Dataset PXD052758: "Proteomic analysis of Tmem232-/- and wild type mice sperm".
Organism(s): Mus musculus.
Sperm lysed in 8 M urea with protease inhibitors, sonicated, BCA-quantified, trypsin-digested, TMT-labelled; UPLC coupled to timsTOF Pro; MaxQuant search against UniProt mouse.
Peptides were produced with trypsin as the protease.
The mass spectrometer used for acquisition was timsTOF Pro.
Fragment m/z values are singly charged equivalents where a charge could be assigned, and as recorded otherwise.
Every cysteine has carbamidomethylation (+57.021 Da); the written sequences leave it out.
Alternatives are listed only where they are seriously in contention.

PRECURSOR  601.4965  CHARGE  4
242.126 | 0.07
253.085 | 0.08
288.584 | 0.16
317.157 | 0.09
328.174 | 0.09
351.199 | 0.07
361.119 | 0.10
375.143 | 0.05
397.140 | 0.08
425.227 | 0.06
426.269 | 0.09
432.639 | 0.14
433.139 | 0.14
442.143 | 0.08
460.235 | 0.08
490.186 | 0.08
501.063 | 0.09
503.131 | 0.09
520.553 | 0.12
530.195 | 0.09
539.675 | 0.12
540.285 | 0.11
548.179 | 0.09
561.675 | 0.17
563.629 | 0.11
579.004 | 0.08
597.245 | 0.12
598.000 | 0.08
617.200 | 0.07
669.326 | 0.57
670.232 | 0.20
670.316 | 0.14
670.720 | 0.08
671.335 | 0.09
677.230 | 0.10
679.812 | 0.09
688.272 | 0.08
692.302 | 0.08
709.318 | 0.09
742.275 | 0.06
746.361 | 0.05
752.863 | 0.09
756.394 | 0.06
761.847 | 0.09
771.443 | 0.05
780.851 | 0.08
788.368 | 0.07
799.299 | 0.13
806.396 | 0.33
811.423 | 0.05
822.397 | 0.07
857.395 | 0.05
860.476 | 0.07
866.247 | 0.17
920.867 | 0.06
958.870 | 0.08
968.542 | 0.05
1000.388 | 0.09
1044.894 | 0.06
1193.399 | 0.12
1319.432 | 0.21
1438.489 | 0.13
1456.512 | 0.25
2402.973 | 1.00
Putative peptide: NAFACFDEEASGFIHEDHLR with a calcium ion in place of two protons (+37.947 Da); the site is not settled (40%)
Neutral mass: 2401.957 Da
Ion assignments: 460.235 y7 2+; 540.285 y4; 597.245 precursor-NH3 4+; 669.326 y5; 761.847 y13-NH3 2+; 788.368 y6-H2O; 806.396 y6; 1000.388 y16 2+; 1193.399 b10; 1319.432 b12-H2O; 2402.973 precursor